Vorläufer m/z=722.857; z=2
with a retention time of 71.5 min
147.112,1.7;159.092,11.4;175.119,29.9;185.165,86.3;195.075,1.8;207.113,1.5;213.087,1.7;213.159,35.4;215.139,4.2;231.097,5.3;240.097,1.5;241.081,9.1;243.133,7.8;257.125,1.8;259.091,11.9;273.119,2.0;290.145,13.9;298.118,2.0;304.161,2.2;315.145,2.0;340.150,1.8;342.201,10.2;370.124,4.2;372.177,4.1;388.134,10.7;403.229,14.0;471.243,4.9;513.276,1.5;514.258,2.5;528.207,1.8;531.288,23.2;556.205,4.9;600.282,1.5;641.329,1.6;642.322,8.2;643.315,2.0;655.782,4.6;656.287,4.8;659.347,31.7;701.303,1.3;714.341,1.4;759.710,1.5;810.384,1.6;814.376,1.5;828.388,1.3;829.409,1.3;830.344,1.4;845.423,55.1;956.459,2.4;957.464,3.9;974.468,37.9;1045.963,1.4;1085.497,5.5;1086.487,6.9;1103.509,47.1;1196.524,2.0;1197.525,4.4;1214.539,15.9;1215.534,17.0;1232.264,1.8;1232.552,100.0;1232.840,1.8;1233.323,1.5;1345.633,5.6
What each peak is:
* 159.09 = W immonium
* 175.12 = y1
* 185.17 = a2
* 213.16 = b2
* 215.14 = internal IE-CO
* 231.10 = internal EE-CO
* 241.08 = internal EE-H2O
* 243.13 = internal IE
* 257.13 = internal QQ
* 259.09 = internal EE
* 273.12 = y2-NH3
* 290.15 = y2
* 315.15 = internal WQ
* 342.20 = b3
* 370.12 = internal EEE-H2O
* 372.18 = internal IEE
* 388.13 = internal EEE
* 403.23 = y3
* 471.24 = b4
* 513.28 = y4-H2O
* 514.26 = y4-NH3
* 531.29 = y4
* 600.28 = b5
* 641.33 = y5-H2O
* 642.32 = y5-NH3
* 659.35 = y5
* 714.34 = parent-NH3²⁺
* 845.42 = y6
* 956.46 = y7-H2O
* 974.47 = y7
* 1085.50 = y8-H2O
* 1086.49 = y8-NH3
* 1103.51 = y8
* 1214.54 = y9-H2O
* 1215.53 = y9-NH3
* 1232.55 = y9
* 1345.63 = y10
Possible sequences:
* VIEEEWQQIDR 0.99
Modified residues: none; Matched intensity: 91%; Cleavages seen: 10 of 10; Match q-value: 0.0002; From protein: Solute carrier family 25 member 3 (Tmpo, A0A8I6AFR4); Residues: 499-509; Observed mass: 1443.699 Da; Order taken from the database: none

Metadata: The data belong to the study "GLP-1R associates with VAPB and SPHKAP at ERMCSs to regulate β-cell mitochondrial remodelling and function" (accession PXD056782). Species: Rattus norvegicus. Conditions of this sample: material: beta cell line (insulinoma cells); extract: anti-FLAG co-immunoprecipitate, on-bead tryptic digest. Protein cleavage by trypsin. Note that the data were acquired on Q Exactive with HCD fragmentation.